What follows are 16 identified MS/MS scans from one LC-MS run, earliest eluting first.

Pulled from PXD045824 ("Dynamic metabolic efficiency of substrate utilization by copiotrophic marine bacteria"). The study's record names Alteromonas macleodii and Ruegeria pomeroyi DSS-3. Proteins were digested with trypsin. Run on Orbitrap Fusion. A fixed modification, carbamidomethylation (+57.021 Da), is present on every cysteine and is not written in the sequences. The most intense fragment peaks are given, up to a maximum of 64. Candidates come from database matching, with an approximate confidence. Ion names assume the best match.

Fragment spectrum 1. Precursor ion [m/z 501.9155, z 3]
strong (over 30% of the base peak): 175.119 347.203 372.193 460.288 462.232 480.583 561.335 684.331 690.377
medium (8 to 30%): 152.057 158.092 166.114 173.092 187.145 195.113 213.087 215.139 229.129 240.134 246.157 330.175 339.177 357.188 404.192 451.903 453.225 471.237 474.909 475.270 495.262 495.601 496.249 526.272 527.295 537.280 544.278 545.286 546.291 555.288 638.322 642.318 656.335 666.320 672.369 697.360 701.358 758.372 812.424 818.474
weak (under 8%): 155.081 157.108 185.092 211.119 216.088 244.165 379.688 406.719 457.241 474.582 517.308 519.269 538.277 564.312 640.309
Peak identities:
mz,ion
175.119,y1
166.114,y2²⁺
404.192,y6²⁺
697.360,b7
157.108,y1-H2O
158.092,y1-NH3
372.193,y6-CH4SO²⁺
480.583,prec-CH4SO³⁺
496.249,prec-NH3³⁺
Sequence: RPAGISDAEM[+15.9949]ERR (confidence 0.90)
Calculated monoisotopic mass: 1502.7260 Da
Backbone bonds with an ion: 3 of 12
Taxon: Ruegeria pomeroyi
Residues whose order the peaks leave open: R1-D7, A8-E11
Probable second peptide in the scan: EARPTEKETLTAR, charge 3, m/z 501.27; its peaks: y2 246.157, y3 347.203, b3 357.188, y4 460.288, b5 555.288, y5 561.335, b6 684.331, y6 690.377, b7 812.424, y7 818.474

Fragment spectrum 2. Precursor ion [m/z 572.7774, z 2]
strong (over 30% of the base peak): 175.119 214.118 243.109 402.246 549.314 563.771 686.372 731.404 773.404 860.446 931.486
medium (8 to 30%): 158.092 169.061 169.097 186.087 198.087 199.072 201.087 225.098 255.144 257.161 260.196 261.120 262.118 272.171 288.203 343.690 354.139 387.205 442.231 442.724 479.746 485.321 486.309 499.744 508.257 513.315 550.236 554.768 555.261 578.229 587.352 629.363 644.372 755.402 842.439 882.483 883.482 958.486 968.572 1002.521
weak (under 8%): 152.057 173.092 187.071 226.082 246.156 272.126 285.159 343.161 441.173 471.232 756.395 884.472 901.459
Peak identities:
mz,ion
175.119,y1
288.203,y2
402.246,y3
549.314,y4
686.372,y5
343.690,y5²⁺
773.404,y6
387.205,y6²⁺
901.459,y7
958.486,y8
479.746,y8²⁺
508.257,y9²⁺
187.071,b2
158.092,y1-NH3
442.231,y7-H2O²⁺
442.724,y7-NH3²⁺
471.232,y8-NH3²⁺
499.744,y9-NH3²⁺
169.061,b2-H2O
226.082,b3-H2O
354.139,b4-H2O
441.173,b5-H2O
578.229,b6-H2O
563.771,prec-H2O²⁺
186.087,internal GQ
225.098,internal SH
243.109,internal GGQ
262.118,internal FN
Sequence: EGGQSHFNIR (confidence 0.99)
Calculated monoisotopic mass: 1143.5421 Da
Backbone bonds with an ion: 9 of 9
Taxon: Ruegeria pomeroyi
Residues whose order the peaks leave open: none
Probable second peptide in the scan: AAAAESGTTLPR, charge 2, m/z 572.80; its peaks: b3 214.118, y2 272.171, y5 587.352, y6 644.372, y7 731.404, y8 860.446, y9 931.486, y10 1002.521

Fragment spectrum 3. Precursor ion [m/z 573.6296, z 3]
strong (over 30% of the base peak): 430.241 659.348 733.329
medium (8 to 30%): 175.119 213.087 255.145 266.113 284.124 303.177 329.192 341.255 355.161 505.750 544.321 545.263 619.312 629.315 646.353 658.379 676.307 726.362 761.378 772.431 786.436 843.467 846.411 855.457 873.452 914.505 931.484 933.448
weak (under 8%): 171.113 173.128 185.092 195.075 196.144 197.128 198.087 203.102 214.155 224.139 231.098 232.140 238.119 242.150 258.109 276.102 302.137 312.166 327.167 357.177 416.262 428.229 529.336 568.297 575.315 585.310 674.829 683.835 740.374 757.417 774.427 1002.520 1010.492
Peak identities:
mz,ion
175.119,y1
329.192,y3
430.241,y4
545.263,y5
676.307,y6
733.329,y7
846.411,y8
933.448,y9
341.255,b3
529.336,b5
658.379,b6
786.436,b7
255.145,y2-NH3
312.166,y3-NH3
855.457,b8-H2O
428.229,b8-H2O²⁺
171.113,internal LG
258.109,internal EQ
Sequence: KLVSTEQSLGMDTGPR (confidence 0.99)
Calculated monoisotopic mass: 1717.8669 Da
Backbone bonds with an ion: 11 of 15
Taxon: Ruegeria pomeroyi
Residues whose order the peaks leave open: K1-V3, S4-T5, G14-P15
Probable second peptide in the scan: ETAALDQIAGR, charge 2, m/z 572.80; its peaks: b2 231.098, y2 232.140, b3 302.137, y3 303.177, y4 416.262, y5 544.321, y6 659.348, y7 772.431, y8 843.467, y9 914.505

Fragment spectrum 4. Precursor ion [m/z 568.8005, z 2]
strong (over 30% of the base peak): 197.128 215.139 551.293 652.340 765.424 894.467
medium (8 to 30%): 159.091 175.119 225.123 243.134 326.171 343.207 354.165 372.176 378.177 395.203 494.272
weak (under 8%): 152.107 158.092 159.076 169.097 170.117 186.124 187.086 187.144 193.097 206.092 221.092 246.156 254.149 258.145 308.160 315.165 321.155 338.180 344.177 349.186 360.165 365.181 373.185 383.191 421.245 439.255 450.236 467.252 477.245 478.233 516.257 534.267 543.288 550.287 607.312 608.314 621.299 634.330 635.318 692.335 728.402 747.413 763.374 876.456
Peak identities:
mz,ion
175.119,y1
338.180,y2
395.203,y3
494.272,y4
551.293,y5
652.340,y6
765.424,y7
894.467,y8
243.134,b2
372.176,b3
158.092,y1-NH3
321.155,y2-NH3
378.177,y3-NH3
477.245,y4-NH3
534.267,y5-NH3
634.330,y6-H2O
635.318,y6-NH3
747.413,y7-H2O
876.456,y8-H2O
225.123,b2-H2O
354.165,b3-H2O
467.252,b4-H2O
215.139,a2
344.177,a3
159.076,internal TG
193.097,internal GY-CO
221.092,internal GY
258.145,internal TGV
315.165,internal TGVG
Sequence: ELEITGVGYR (confidence 0.99)
Calculated monoisotopic mass: 1135.5873 Da
Backbone bonds with an ion: 8 of 9
Taxon: Ruegeria pomeroyi
Residues whose order the peaks leave open: E1-L2

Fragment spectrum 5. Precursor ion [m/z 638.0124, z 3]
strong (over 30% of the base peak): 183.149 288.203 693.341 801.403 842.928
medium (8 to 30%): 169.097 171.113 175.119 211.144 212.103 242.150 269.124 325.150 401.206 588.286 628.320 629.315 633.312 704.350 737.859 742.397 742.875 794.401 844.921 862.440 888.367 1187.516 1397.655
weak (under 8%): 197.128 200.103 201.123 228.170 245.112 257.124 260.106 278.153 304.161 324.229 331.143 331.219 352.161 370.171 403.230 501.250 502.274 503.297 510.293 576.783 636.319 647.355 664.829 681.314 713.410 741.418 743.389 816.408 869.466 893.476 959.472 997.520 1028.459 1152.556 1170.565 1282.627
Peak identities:
mz,ion
175.119,y1
288.203,y2
403.230,y3
588.286,y10²⁺
681.314,y12²⁺
737.859,y13²⁺
794.401,y14²⁺
842.928,y15²⁺
228.170,b2
211.144,b2-NH3
324.229,internal PIL
510.293,internal PILAD
Sequence: KVPILADVRDESADDIR (confidence 0.90)
Calculated monoisotopic mass: 1911.0062 Da
Backbone bonds with an ion: 8 of 16
Taxon: Ruegeria pomeroyi
Residues whose order the peaks leave open: K1-V2, A6-D7, V8-D14
Probable second peptide in the scan: VAAMQAGIPNGTPAMNVNR, charge 3, m/z 637.99; its peaks: b2 171.113, b3 242.150, b5 501.250, y4 502.274, y5 633.312, y6 704.350, y7 801.403, y9 959.472, y11 1170.565

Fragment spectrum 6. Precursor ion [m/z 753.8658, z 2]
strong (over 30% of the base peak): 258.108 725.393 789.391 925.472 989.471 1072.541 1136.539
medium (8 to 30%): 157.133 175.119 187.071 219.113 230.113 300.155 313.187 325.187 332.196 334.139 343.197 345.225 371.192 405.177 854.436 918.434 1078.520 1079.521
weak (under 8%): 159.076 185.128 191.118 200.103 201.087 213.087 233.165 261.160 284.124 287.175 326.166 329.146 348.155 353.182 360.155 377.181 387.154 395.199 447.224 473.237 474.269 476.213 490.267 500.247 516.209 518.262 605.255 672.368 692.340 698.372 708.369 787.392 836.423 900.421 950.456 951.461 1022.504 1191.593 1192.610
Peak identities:
mz,ion
175.119,y1
345.225,y3
474.269,y4
692.340,y6
789.391,y7
395.199,y7²⁺
918.434,y8
989.471,y9
1136.539,y10
187.071,b2
258.108,b3
371.192,b4
518.262,b5
725.393,y7-CH4SO
854.436,y8-CH4SO
900.421,y8-H2O
925.472,y9-CH4SO
1072.541,y10-CH4SO
353.182,b4-H2O
500.247,b5-H2O
159.076,a2
230.113,a3
343.197,a4
490.267,a5
191.118,internal FA-CO
201.087,internal AE
219.113,internal FA
233.165,internal IF-CO
261.160,internal IF
300.155,internal DAI
332.196,internal AIF
348.155,internal FAE
447.224,internal DAIF
516.209,internal PAM[+15.9949]EA
Sequence: ADAIFAEPAM[+15.9949]EAVR (confidence 0.99)
Calculated monoisotopic mass: 1505.7184 Da
Backbone bonds with an ion: 10 of 13
Taxon: Ruegeria pomeroyi
Residues whose order the peaks leave open: A1-D2, A9-M10, A12-V13
Probable second peptide in the scan: LAQLGAYDSPEIAR, charge 2, m/z 752.39; its peaks: b2 185.128, b3 313.187, y6 672.368, y7 787.392, y8 950.456, y10 1078.520, y11 1191.593

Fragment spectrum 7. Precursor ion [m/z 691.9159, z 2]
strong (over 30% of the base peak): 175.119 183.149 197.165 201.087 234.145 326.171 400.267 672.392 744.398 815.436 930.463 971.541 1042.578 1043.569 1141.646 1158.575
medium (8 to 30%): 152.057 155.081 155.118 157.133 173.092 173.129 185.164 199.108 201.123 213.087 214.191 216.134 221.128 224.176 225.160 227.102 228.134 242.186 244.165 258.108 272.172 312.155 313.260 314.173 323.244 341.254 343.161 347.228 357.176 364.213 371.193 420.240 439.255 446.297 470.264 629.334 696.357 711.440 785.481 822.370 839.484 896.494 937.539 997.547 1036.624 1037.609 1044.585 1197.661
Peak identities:
mz,ion
234.145,y2
347.228,y3
446.297,y4
672.392,y6
785.481,y7
971.541,y9
1042.578,y10
1141.646,y11
242.186,b2
341.254,b3
711.440,b7
937.539,b9
216.134,y2-H2O
224.176,b2-H2O
225.160,b2-NH3
323.244,b3-H2O
214.191,a2
313.260,a3
228.134,internal VAG
258.108,internal AGE
326.171,internal PEV
357.176,internal VAGE
371.193,internal AGEI
439.255,internal IPEV
Sequence: KIVAGEIPEVLSK (confidence 0.99)
Calculated monoisotopic mass: 1381.8181 Da
Backbone bonds with an ion: 8 of 12
Taxon: Ruegeria pomeroyi
Residues whose order the peaks leave open: K1-I2, G5-E6, P8-E9, S12-K13

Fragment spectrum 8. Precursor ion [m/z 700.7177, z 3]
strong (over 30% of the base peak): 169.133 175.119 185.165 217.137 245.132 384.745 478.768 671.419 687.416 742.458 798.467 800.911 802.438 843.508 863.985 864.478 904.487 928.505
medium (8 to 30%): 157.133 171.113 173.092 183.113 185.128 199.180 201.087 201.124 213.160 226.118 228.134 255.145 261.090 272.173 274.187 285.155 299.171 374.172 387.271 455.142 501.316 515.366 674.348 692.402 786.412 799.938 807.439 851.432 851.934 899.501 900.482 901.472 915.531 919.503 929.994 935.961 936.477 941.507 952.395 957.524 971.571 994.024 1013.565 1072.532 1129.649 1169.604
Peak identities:
mz,ion
515.366,y4
687.416,y6
802.438,y7
915.531,y8
1129.649,y10
798.467,y15²⁺
863.985,y16²⁺
928.505,y17²⁺
994.024,y18²⁺
245.132,b2
374.172,b3
1072.532,b10
919.503,y17-H2O²⁺
217.137,a2
Sequence: LMEMGGRPVTLLDGDIVRK (confidence 0.99)
Calculated monoisotopic mass: 2099.1231 Da
Backbone bonds with an ion: 10 of 18
Taxon: Ruegeria pomeroyi
Residues whose order the peaks leave open: G5-V9, G14-D15, I16-K19

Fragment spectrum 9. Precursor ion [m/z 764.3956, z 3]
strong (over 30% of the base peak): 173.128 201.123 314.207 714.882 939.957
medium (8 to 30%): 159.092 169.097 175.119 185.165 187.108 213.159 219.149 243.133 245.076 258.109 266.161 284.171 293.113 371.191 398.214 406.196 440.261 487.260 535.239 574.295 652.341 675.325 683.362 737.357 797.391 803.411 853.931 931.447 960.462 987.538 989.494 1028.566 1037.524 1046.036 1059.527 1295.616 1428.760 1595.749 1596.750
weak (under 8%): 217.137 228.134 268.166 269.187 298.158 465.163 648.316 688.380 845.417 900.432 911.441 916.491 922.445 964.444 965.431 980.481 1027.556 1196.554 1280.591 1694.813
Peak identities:
mz,ion
284.171,y2
398.214,y3
683.362,y5
1295.616,y10
648.316,y10²⁺
797.391,y13²⁺
853.931,y14²⁺
911.441,y15²⁺
939.957,y16²⁺
989.494,y17²⁺
1046.036,y18²⁺
201.123,b2
314.207,b3
266.161,y2-H2O
845.417,y14-NH3²⁺
931.447,y16-NH3²⁺
980.481,y17-H2O²⁺
1037.524,y18-NH3²⁺
173.128,a2
169.097,internal AP
185.165,internal LV-CO
213.159,internal LV
228.134,internal LN
245.076,internal ED
159.092,immonium W
Sequence: SILVGDLNIAPREDDVWNHK (confidence 0.99)
Calculated monoisotopic mass: 2290.1706 Da
Backbone bonds with an ion: 10 of 19
Taxon: Ruegeria pomeroyi
Residues whose order the peaks leave open: S1-I2, N8-A10, P11-D15, V16-W17, H19-K20
Probable second peptide in the scan: VGLRFDLPEPPEPPRGPAAPGMDPDAPPR, charge 4, m/z 762.89; its peaks: y1 175.119, y4 440.261, y6 652.341, b6 688.380, b9 1027.556

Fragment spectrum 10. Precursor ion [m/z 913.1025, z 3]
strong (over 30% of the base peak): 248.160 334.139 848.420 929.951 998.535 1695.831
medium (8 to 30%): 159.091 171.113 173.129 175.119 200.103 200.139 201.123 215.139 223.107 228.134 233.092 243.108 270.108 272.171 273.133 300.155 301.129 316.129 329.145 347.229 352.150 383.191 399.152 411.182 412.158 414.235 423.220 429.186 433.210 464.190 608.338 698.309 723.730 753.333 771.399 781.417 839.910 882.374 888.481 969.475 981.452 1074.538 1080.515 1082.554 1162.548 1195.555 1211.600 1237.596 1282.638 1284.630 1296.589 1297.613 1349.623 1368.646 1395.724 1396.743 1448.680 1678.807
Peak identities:
mz,ion
248.160,y2
347.229,y3
608.338,y5
771.399,y6
998.535,y9
1695.831,y16
848.420,y16²⁺
929.951,y17²⁺
352.150,b3
1678.807,y16-NH3
839.910,y16-NH3²⁺
233.092,b2-H2O
334.139,b3-H2O
433.210,b4-H2O
223.107,a2
228.134,internal GGI
270.108,internal PGD
399.152,internal PGDE
429.186,internal QNW
464.190,internal NWY
159.091,immonium W
Sequence: YSTVQNWYPGDENGKGGIYNFVTK (confidence 0.90)
Calculated monoisotopic mass: 2736.2820 Da
Backbone bonds with an ion: 8 of 23
Residues whose order the peaks leave open: Y1-T3, V4-W7, P9-K15, G16-I18, N20-F21, T23-K24
Probable second peptide in the scan: VAKDYPEVELSHMYADNGAMQLVR, charge 3, m/z 912.77; its peaks: b2 171.113, y1 175.119, b4 414.235, y10 1074.538, y11 1237.596, y12 1368.646

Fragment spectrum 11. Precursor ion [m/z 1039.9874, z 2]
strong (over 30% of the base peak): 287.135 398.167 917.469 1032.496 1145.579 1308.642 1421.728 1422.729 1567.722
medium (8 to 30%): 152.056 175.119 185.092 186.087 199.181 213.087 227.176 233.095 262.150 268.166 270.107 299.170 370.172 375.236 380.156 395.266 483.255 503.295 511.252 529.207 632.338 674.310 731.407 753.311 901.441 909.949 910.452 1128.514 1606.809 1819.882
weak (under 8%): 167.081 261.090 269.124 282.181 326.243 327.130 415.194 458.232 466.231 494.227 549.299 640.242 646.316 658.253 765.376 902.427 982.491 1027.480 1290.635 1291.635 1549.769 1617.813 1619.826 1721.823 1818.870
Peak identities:
mz,ion
175.119,y1
262.150,y2
375.236,y3
503.295,y4
632.338,y5
731.407,y6
917.469,y8
1032.496,y9
1145.579,y10
1308.642,y11
1421.728,y12
1606.809,y14
1721.823,y15
909.949,y16²⁺
261.090,b2
658.253,b6
1290.635,y11-H2O
646.316,y11-NH3²⁺
901.441,y16-NH3²⁺
640.242,b6-H2O
233.095,a2
185.092,internal PD-CO
186.087,internal GQ
213.087,internal PD
270.107,internal PDG
299.170,internal GQI
398.167,internal PDGQ
511.252,internal PDGQI
910.452,y16²⁺ iso1
1291.635,y11-H2O iso1
1422.729,y12 iso1
Sequence: EMPDGQIYLDGEVEQLSR (confidence 0.99)
Calculated monoisotopic mass: 2077.9626 Da
Backbone bonds with an ion: 14 of 17
Taxon: Ruegeria pomeroyi
Residues whose order the peaks leave open: E1-M2, G5-Q6, G11-E12

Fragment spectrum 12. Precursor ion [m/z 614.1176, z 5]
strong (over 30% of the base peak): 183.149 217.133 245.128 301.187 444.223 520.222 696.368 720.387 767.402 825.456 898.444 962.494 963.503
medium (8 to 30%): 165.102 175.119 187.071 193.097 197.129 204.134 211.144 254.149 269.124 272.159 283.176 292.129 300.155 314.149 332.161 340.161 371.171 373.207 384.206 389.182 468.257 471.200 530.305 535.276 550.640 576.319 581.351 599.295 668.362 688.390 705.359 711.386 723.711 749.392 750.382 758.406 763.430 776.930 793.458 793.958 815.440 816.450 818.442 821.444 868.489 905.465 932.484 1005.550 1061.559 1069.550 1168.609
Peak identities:
mz,ion
204.134,y2
301.187,y3
576.319,y5
705.359,y6
818.442,y7
932.484,y8
1069.550,y9
535.276,y9²⁺
1168.609,y10
720.387,y13²⁺
776.930,y14²⁺
825.456,y15²⁺
550.640,y15³⁺
723.711,y20³⁺
187.071,b2
300.155,b3
696.368,b7
767.402,b8
384.206,b8²⁺
898.444,b9
750.382,b22³⁺
283.176,y3-H2O
868.489,y8-CH4SO
1005.550,y9-CH4SO
688.390,y13-CH4SO²⁺
711.386,y13-H2O²⁺
793.458,y15-CH4SO²⁺
816.450,y15-H2O²⁺
254.149,b5-H2O²⁺
749.392,b8-H2O
272.159,a3
183.149,internal PI-CO
211.144,internal PI
217.133,internal PF-CO
245.128,internal PF
269.124,internal PGN
292.129,internal FSG
314.149,internal PFS-H2O
332.161,internal PFS
340.161,internal PGNA
389.182,internal PFSG
471.200,internal PGNAM
520.222,internal PFSGM
793.958,y15-CH4SO²⁺ iso1
Sequence: ADIKPGNAMPFSGMPIGTIVHNIEM[+15.9949]KPGK (confidence 0.99)
Calculated monoisotopic mass: 3065.5501 Da
Backbone bonds with an ion: 16 of 28
Taxon: Ruegeria pomeroyi
Residues whose order the peaks leave open: A1-D2, K4-N7, P10-M14, G17-I19, M25-K26, G28-K29

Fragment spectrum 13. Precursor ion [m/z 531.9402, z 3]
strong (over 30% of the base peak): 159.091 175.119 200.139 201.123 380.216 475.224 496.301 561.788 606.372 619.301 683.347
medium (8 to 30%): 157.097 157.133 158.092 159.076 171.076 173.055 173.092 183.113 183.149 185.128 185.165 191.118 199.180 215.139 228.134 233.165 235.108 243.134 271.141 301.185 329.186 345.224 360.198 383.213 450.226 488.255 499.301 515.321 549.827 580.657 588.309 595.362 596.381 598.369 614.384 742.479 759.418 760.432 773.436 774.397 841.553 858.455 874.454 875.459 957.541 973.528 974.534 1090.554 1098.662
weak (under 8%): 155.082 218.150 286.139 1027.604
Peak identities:
mz,ion
175.119,y1
759.418,y5
380.216,y5²⁺
874.454,y6
488.255,y7²⁺
561.788,y8²⁺
683.347,y10²⁺
619.301,b5
158.092,y1-NH3
201.123,a2
159.091,immonium W
Sequence: DLKDFTDWLERR (confidence 0.99)
Calculated monoisotopic mass: 1592.7947 Da
Backbone bonds with an ion: 6 of 11
Taxon: Ruegeria pomeroyi
Residues whose order the peaks leave open: D1-L2, K3-D4, W8-R11
Probable second peptide in the scan: GVNILADAVKVTLGPK, charge 3, m/z 532.32; its peaks: b2 157.097, b3 271.141, y3 301.185, y5 515.321, y6 614.384, y7 742.479, y8 841.553

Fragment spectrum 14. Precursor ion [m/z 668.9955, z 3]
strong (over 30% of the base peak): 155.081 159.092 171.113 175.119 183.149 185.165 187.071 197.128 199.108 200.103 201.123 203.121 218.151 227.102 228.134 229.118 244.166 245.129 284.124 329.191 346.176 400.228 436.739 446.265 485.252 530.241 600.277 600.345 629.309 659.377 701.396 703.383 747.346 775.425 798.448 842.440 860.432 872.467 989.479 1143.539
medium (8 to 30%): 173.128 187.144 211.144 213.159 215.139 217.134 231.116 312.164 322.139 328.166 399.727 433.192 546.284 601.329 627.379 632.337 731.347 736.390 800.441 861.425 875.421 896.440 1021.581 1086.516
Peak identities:
mz,ion
175.119,y1
485.252,y3
600.277,y4
747.346,y5
860.432,y6
989.479,y7
1086.516,y8
1143.539,y9
731.347,b8-H2O
Sequence: VGYTAGEAIGPEIFDFYR (confidence 0.90)
Calculated monoisotopic mass: 2003.9629 Da
Backbone bonds with an ion: 8 of 17
Taxon: Ruegeria pomeroyi
Residues whose order the peaks leave open: V1-I9, F16-Y17
Probable second peptide in the scan: AQMFWLEEGLPTSLAPGR, charge 3, m/z 668.34; its peaks: b2 200.103, y3 329.191, y4 400.228, y6 600.345, y7 701.396, y8 798.448

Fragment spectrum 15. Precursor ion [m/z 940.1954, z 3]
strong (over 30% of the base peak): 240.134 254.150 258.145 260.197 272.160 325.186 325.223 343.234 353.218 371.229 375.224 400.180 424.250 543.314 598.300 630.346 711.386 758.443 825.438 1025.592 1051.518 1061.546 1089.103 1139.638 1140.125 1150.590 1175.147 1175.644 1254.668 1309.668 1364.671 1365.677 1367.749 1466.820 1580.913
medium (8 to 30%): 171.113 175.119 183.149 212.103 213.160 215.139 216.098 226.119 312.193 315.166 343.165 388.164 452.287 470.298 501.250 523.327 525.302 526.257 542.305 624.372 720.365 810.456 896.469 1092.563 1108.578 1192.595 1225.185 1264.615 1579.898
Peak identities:
mz,ion
260.197,y2
375.224,y3
543.314,y5
272.160,y5²⁺
630.346,y6
758.443,y7
1025.592,y10
1139.638,y11
1254.668,y12
1367.749,y13
1466.820,y14
1579.898,y15
1089.103,y20²⁺
1175.147,y22²⁺
258.145,b3
371.229,b4
470.298,b5
525.302,y5-H2O
240.134,b3-H2O
353.218,b4-H2O
452.287,b5-H2O
523.327,b6-H2O
624.372,b7-H2O
1108.578,b11-H2O
343.234,a4
213.160,internal LV
215.139,internal TL
312.193,internal TPL
325.186,internal PLN
388.164,internal LNC
501.250,internal LNCL
598.300,internal PLNCL
711.386,internal PLNCLL
1175.644,y22²⁺ iso1
1580.913,y15 iso1
Sequence: VGTLVATPLNCLLVLDNGPIKSPADLK (confidence 0.99)
Calculated monoisotopic mass: 2817.5674 Da
Backbone bonds with an ion: 15 of 26
Taxon: Ruegeria pomeroyi
Residues whose order the peaks leave open: V1-T3, A6-T7, P8-L12, G18-I20, P23-A24, L26-K27
Probable second peptide in the scan: VADNITAMSDGNLTVDLK, charge 2, m/z 938.97; its peaks: b2 171.113, b4 400.180, y10 1061.546, y11 1192.595, y13 1364.671

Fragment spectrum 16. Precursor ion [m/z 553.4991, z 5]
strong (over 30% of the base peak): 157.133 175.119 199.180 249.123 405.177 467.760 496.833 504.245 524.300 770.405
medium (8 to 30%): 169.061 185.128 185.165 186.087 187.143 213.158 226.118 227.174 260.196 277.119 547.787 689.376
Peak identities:
mz,ion
260.196,y2
187.143,y3²⁺
467.760,y8²⁺
524.300,y9²⁺
277.119,b2
405.177,b3
504.245,b4
249.123,a2
186.087,internal QG
199.180,internal LL-CO
227.174,internal LL
Sequence: FEQVQGQIDKITDTLLGHEHTLLK (confidence 0.90)
Calculated monoisotopic mass: 2762.4603 Da
Backbone bonds with an ion: 7 of 23
Taxon: Ruegeria pomeroyi
Residues whose order the peaks leave open: F1-E2, Q5-L15, G17-T21, L23-K24